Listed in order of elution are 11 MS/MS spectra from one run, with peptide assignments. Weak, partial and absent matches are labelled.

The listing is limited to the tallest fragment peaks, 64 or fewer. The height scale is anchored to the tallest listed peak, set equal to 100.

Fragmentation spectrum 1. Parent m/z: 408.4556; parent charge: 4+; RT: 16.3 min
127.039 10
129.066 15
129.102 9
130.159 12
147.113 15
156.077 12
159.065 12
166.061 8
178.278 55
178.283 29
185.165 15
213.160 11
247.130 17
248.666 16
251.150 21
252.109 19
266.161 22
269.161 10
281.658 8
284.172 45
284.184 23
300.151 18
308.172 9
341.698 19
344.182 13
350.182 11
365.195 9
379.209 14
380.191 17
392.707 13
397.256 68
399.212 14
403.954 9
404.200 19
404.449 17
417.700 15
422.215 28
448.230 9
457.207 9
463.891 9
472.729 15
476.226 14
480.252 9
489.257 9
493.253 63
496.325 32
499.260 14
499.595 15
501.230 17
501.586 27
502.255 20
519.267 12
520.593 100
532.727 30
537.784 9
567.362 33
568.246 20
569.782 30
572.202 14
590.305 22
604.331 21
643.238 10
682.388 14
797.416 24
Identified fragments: y1+ +K 147.11; y2+ +H 284.17; y3+ +I 397.26; y4+ +V 496.33; y4++ 248.67; y5+ +A 567.36; y5++ 284.18; y6+ +D 682.39; y6++ 341.70; y7+ +D 797.42; y7++ 399.21; y8++ +M(ox) 472.73; y10++ +PP 569.78; y10+++ 380.19; y12+++ +HN 463.89; y13+++ +L 501.59; y14+++ +G 520.59; b2+ +AG 129.07; b4+ +LH 379.21; b5+ +N 493.25; b5++ 247.13; b6+ +P 590.31; b7++ +P 344.18; b8++ +M(ox) 417.70; b10++ +DD 532.73; b11++ +A 568.25; y1-H2O+ 129.10; y2-H2O+ 266.16; y10-CH4SO++ 537.78; b5-NH3+ 476.23; parent-H2O++++ 403.95; parent-NH3++++ 404.20; internal VI-CO 185.17; internal VI 213.16; internal LH 251.15; internal HN 252.11; internal GLH 308.17; internal LHN 365.20; internal GLHN 422.22; internal PPM(ox)DD 572.20; internal PPM(ox)DDA 643.24; parent-NH3++++ isotope 404.45
Best hit: AGLHNPPM(ox)DDAVIHK
Confidence: 0.99

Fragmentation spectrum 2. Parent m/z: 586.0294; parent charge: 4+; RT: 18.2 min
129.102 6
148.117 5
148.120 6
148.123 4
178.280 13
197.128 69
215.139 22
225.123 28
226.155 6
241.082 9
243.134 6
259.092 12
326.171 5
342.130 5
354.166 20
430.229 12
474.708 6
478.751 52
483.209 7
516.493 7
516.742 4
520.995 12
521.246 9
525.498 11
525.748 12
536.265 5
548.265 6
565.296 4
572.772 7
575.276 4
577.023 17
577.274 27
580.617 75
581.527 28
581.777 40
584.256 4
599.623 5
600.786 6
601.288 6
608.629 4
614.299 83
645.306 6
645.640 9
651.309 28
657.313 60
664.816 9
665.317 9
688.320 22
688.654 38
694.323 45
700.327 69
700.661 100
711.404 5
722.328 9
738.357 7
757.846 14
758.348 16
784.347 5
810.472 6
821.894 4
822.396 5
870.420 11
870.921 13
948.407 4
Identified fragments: y7++ 478.75; y8++ +D 536.27; y9++ +E 600.79; y10++ +Q 664.82; y11++ +D 722.33; y12++ +A 757.85; y13++ +K 821.89; y13+++ 548.27; y14++ +P 870.42; y14+++ 580.62; y15+++ +T 614.30; y16+++ +E 657.31; y17+++ +E 700.33; y17++++ 525.50; b2+ +EL 243.13; y1-H2O+ 129.10; b2-H2O+ 225.12; b3-H2O+ 354.17; b4-H2O+ 483.21; b5-H2O+ 584.26; a2+ 215.14; parent-H2O++++ 581.53; parent-NH3++++ 581.78; internal PK 226.16; internal EE-H2O 241.08; internal EE 259.09; y17++++ isotope 525.75; y9++ isotope 601.29; y10++ isotope 665.32; y17+++ isotope 700.66; y12++ isotope 758.35; y13++ isotope 822.40; y14++ isotope 870.92
Best hit: ELEETPKADQEDYRQYQAK
Confidence: 0.99

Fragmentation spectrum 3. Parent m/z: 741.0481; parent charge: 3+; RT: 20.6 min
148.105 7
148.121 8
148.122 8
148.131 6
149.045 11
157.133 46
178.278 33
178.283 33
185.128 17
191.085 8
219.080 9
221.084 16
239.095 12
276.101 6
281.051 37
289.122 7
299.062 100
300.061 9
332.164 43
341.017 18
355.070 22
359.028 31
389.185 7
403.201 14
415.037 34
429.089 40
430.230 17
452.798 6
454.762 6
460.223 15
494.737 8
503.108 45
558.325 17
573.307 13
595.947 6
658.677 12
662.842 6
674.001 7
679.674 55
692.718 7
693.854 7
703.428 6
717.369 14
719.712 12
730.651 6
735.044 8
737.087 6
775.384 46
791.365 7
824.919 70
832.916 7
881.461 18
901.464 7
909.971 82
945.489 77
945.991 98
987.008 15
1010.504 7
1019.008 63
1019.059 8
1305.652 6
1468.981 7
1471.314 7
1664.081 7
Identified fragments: y4+ 430.23; y5+ +K 558.33; y12++ 693.85; y13++ +Y 775.38; y14++ +V 824.92; y15++ +I 881.46; y16++ +G 909.97; y17++ +A 945.49; y18++ +M(ox) 1019.01; y18+++ 679.67; y19+++ +I 717.37; b2+ +AI 185.13; b3+ +M(ox) 332.16; b4+ +A 403.20; b5+ +G 460.22; b6+ +I 573.31; y16-NH3++ 901.46; y18-CH4SO++ 987.01; a2+ 157.13; parent-CH4SO+++ 719.71; parent-H2O+++ 735.04; internal M(ox)A-CO 191.09; internal M(ox)A 219.08; internal M(ox)AG 276.10; internal IM(ox)AG 389.19; y17++ isotope 945.99
Best hit: AIM(ox)AGIVYSNENRLDKPGEK
Confidence: 0.90

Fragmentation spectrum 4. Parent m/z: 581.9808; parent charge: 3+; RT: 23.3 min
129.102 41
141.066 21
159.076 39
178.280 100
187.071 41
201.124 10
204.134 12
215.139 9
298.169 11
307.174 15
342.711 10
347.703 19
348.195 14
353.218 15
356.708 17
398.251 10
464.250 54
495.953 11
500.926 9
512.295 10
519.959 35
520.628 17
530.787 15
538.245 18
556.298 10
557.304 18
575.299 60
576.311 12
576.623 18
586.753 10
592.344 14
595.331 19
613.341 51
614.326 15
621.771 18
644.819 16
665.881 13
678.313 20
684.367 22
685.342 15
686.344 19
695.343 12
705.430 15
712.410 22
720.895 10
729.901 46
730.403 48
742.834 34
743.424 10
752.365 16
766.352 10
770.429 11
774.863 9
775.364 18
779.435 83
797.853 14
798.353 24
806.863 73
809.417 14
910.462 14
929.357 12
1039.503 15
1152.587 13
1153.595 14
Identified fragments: y2+ +GK 204.13; y4+ +PY 464.25; y5+ +K 592.34; y6+ +L 705.43; y6++ 353.22; y9++ +PEE 530.79; y12++ +ERL 729.90; y13++ +V 779.44; y13+++ 519.96; b2+ +GE 187.07; b6+ 684.37; b8+ +PE 910.46; b9+ +E 1039.50; b10+ +L 1152.59; y1-H2O+ 129.10; y12-H2O++ 720.90; y13-H2O++ 770.43; a2+ 159.08; y12++ isotope 730.40; b10+ isotope 1153.60
Best hit: GEVERLPEELKPYGK
Confidence: 0.99

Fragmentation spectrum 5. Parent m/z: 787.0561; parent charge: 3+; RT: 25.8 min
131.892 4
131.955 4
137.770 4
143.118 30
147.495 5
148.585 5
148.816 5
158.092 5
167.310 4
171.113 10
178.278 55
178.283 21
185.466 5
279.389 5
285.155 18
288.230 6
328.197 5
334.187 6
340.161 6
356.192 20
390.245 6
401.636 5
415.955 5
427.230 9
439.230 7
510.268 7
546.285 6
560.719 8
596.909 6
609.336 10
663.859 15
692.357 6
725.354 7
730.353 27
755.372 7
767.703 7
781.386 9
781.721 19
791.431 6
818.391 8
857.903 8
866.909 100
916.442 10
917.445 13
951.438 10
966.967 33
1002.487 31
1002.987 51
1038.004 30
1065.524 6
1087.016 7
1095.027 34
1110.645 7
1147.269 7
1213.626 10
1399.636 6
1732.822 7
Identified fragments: y3+ +SRK 390.25; y8+ 951.44; y12+ 1399.64; y14++ +HV 818.39; y15+ +P 1732.82; y15++ 866.91; y16++ +V 916.44; y17++ +T 966.97; y18++ +A 1002.49; y19++ +A 1038.00; y20++ +N 1095.03; y20+++ 730.35; b2+ +AV 171.11; b3+ +N 285.16; b4+ +A 356.19; b5+ +A 427.23; y15-H2O++ 857.90; b6-H2O+ 510.27; b7-H2O+ 609.34; a2+ 143.12; a4+ 328.20; parent-NH3+++ 781.39; internal VPH 334.19; parent-NH3+++ isotope 781.72; y18++ isotope 1002.99
Best hit: AVNAATVPHVDGYIDESTESRK
Confidence: 0.90

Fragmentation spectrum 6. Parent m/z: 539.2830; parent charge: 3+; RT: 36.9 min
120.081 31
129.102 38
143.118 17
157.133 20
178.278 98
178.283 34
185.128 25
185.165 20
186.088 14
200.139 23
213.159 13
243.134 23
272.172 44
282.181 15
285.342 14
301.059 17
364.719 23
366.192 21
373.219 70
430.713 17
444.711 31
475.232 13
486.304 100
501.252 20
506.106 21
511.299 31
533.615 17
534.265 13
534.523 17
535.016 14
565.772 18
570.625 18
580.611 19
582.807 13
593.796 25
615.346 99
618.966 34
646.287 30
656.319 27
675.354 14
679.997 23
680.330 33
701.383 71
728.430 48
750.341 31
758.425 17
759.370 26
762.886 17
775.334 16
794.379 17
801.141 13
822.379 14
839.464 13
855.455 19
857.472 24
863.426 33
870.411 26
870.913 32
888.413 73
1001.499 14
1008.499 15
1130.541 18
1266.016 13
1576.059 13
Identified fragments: y2+ +PR 272.17; y3+ +T 373.22; y4+ +L 486.30; y5+ +E 615.35; y6+ +L 728.43; y6++ 364.72; y7+ +E 857.47; b5+ 646.29; b6+ +I 759.37; b7+ +E 888.41; b7++ 444.71; b8+ +L 1001.50; b8++ 501.25; b9+ +E 1130.54; b9++ 565.77; y7-H2O+ 839.46; b7-H2O+ 870.41
Best hit: IKDDC[+71.0371]IELELTPR
Confidence: 0.80
Could also be: IKDDC[+71.0371]LELELTPR (0.05)
Mass alone cannot separate the I and L versions.

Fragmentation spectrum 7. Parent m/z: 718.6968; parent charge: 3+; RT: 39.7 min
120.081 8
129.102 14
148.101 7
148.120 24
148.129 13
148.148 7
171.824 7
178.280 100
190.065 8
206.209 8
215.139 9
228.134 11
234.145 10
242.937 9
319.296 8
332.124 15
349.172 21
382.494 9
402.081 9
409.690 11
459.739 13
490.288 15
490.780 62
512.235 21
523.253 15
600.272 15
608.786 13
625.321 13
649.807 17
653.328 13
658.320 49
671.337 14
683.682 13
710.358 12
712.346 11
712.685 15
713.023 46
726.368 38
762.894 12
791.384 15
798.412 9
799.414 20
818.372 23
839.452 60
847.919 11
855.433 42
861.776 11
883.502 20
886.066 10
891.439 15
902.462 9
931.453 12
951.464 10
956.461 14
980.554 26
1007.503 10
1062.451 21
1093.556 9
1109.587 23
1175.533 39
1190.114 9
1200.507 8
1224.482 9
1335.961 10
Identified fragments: y2+ +SK 234.15; y3+ +D 349.17; y4+ +Y 512.24; y5+ +L 625.32; y6+ +T 726.37; y7+ +L 839.45; y10+ +GNV 1109.59; b6+ 671.34; b7+ +M(ox) 818.37; b7++ 409.69; b8+ +L 931.45; b9++ +N 523.25; b11++ +GN 608.79; b12++ +V 658.32; y1-H2O+ 129.10; b2-H2O++ 120.08; b6-H2O+ 653.33; b11-NH3++ 600.27; b12-NH3++ 649.81; parent-NH3+++ 713.02
Best hit: KQVEDAM(ox)LNGNVLTLYDSK
Confidence: 0.99

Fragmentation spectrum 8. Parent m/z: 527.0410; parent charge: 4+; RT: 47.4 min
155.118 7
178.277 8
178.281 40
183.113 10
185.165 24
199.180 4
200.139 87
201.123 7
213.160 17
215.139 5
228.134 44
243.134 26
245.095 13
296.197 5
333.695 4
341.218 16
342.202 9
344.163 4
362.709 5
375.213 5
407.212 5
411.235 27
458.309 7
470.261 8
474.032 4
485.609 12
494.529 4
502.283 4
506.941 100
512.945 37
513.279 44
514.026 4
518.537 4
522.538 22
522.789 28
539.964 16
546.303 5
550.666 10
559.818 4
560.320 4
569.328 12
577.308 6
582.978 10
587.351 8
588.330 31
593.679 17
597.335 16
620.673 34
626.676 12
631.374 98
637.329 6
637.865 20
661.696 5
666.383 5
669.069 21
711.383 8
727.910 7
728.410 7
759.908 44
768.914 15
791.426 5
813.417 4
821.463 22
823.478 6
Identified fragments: y4+ 458.31; y5+ +E 587.35; y6++ +H 362.71; y7+ +P 821.46; y7++ 411.24; y11++ 597.34; y14++ +PM(ox)V 768.91; y14+++ 512.95; y17+++ +IEV 626.68; b2+ +NL 228.13; b3+ +I 341.22; b4+ +E 470.26; b5+ +V 569.33; b6+ +P 666.38; b7+ +M(ox) 813.42; b14++ 759.91; y10-H2O++ 559.82; y11-H2O++ 588.33; y12-H2O++ 637.87; y13-H2O++ 711.38; a2+ 200.14; parent-H2O++++ 522.54; parent-NH3++++ 522.79; internal TI 215.14; internal IE 243.13; internal PM(ox) 245.10; internal IEV 342.20; internal VPM(ox) 344.16; y14+++ isotope 513.28; y10-H2O++ isotope 560.32
Best hit: NLIEVPM(ox)VGTTIPHEIIGR
Confidence: 0.99

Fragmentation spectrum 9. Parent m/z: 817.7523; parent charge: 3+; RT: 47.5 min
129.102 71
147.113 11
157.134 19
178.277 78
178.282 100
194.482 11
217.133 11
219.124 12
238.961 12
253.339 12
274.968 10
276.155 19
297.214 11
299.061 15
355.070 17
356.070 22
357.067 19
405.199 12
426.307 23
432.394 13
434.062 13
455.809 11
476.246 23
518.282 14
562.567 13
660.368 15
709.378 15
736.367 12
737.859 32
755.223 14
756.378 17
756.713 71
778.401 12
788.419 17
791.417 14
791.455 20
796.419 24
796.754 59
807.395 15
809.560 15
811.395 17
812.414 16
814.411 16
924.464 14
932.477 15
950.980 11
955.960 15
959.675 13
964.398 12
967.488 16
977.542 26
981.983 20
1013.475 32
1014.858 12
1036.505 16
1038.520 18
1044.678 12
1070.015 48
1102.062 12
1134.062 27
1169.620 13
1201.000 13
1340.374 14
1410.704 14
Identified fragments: y1+ +K 147.11; y2+ +E 276.16; y3+ +E 405.20; y4+ +I 518.28; y13++ 737.86; y17++ 955.96; y18++ +D 1013.48; y19++ +L 1070.02; y20++ +K 1134.06; y20+++ 756.38; b4+ 426.31; b9+ 977.54; b18++ 967.49; y1-H2O+ 129.10; y7-NH3+ 814.41; y13-CH4SO+ 1410.70; y20-CH4SO++ 1102.06; a2+ 157.13; parent-CH4SO+++ 796.42; parent-CH4SO+++ isotope 796.75
Best hit: ALKLDGIEHPDVQGM(ox)IEAIEEK
Confidence: 0.90

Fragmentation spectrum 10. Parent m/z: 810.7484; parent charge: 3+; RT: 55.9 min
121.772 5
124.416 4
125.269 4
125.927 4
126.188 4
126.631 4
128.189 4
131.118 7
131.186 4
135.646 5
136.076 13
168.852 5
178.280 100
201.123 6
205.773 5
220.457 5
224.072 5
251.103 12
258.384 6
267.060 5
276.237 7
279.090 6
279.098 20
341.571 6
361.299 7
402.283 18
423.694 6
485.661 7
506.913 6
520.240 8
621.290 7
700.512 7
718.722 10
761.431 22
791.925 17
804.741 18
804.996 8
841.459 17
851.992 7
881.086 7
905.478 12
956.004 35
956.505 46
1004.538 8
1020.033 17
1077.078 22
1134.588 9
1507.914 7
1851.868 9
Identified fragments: y3+ +VRK 402.28; y6+ +PFD 761.43; y15++ 905.48; y16++ +T 956.00; y17++ +Q 1020.03; b2+ +YD 279.10; b4+ +LQ 520.24; b5+ +T 621.29; a2+ 251.10; parent-H2O+++ 804.74; Imm-Y 136.08; y16++ isotope 956.51
Best hit: YDLQTEVLNEDHVLPFDVRK
Confidence: 0.90

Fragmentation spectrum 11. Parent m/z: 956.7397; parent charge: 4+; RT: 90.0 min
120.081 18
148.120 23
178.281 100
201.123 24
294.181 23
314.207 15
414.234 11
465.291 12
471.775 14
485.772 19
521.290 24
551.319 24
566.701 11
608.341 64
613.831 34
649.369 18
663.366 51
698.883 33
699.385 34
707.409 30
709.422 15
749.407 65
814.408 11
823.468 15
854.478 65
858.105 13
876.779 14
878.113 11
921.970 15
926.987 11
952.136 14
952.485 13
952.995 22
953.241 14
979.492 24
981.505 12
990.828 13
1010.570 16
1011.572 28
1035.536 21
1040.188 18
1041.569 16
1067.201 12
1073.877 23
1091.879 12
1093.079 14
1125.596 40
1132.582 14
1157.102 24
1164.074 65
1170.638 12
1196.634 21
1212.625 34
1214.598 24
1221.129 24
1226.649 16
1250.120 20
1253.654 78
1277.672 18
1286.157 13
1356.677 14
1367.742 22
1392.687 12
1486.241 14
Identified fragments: y2+ +FK 294.18; y5+ +SGI 551.32; y6+ +G 608.34; y7+ +V 707.41; y8+ +F 854.48; y10+ +GV 1010.57; y11+ +D 1125.60; y12+ +A 1196.63; y13+ +G 1253.65; y23++ 1164.07; y24++ +T 1214.60; y25++ +A 1250.12; y28++ +GGV 1356.68; b4+ 414.23; b7+ +PVV 709.42; b8+ +N 823.47; b9++ +F 485.77; b10+ +A 1041.57; b10++ 521.29; b13+ +AGG 1226.65; b13++ 613.83; b14++ +V 663.37; b15++ +A 698.88; b16++ +T 749.41; b26++ 1286.16; b21-H2O++ 953.00; parent-NH3++++ 952.49; Imm-F 120.08; b15++ isotope 699.39
Best hit: DGKLPVVNFAAGGVATPADAALM(ox)M(ox)QLGADGVFVGSGIFK
Confidence: 0.99

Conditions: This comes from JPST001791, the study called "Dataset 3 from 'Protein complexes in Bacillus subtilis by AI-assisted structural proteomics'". Organism(s): Bacillus subtilis subsp. subtilis str. 168. Recorded for this sample: strain: 168; material: cells, soluble proteome; treatment: in-cell crosslinking with DSSO; extract: crosslinked peptides enriched by cation exchange and size exclusion chromatography. Proteins were digested with trypsin. Run on Orbitrap Fusion Lumos.